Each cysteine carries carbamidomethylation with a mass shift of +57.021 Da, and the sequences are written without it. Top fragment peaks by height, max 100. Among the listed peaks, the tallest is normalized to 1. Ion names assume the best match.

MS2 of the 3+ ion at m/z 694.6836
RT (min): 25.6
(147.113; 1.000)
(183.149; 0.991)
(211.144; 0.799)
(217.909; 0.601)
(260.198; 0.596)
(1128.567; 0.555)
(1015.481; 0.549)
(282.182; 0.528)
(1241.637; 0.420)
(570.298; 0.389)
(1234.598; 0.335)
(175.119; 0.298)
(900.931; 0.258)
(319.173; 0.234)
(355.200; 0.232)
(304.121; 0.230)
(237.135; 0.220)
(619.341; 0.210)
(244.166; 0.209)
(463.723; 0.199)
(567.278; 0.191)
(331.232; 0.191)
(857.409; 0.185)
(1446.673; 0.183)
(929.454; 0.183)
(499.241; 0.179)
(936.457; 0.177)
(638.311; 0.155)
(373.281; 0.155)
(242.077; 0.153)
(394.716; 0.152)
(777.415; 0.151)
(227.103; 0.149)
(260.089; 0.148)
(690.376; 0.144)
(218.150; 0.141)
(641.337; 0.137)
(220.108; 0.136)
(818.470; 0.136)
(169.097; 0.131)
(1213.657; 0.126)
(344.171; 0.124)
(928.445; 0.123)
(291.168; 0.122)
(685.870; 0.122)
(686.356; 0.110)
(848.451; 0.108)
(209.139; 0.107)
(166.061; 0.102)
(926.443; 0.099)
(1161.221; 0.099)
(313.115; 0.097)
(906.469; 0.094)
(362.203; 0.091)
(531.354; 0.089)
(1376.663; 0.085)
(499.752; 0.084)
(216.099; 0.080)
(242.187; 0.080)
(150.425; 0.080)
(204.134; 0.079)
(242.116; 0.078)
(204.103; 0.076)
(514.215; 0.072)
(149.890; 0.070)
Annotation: y1 (147.113) | y2 (204.134) | y3 (291.168) | y4 (362.203) | y7 (619.341) | y8 (690.376) | y9 (777.415) | y14 (1234.598) | y16 (1446.673) | y19^2 (900.931) | y20^2 (936.457) | b2 (211.144) | b3 (282.182) | b8 (848.451) | a2 (183.149) | internal SAG (216.099) | internal PEK (355.200) | internal PEKPD (567.278)
Ranking: {"PLAPEKPDPGSSESAGSIASGK": 0.99}
Modifications: none; Protein match: G protein regulated inducer of neurite outgrowth 1 (GPRIN1, F1N748); Precursor neutral mass: 2081.029 Da; Residues the ladder does not order: P1-L2, P4-K6, P7-D8, P9-E13, G16-I18

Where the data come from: The specimen is from Bos taurus. Frozen pituitary tissue was bead-homogenised and the protein extracted, then digested with the PreOmics iST kit. Label-free LC-MS/MS used an M-Class UPLC coupled to a Q Exactive HF-X in random order. Proteins were quantified with MaxQuant. Sample details: material: anterior pituitary; treatment: high plane of nutrition; time: 21 weeks of age. The protease used was trypsin. The fragments were produced by HCD.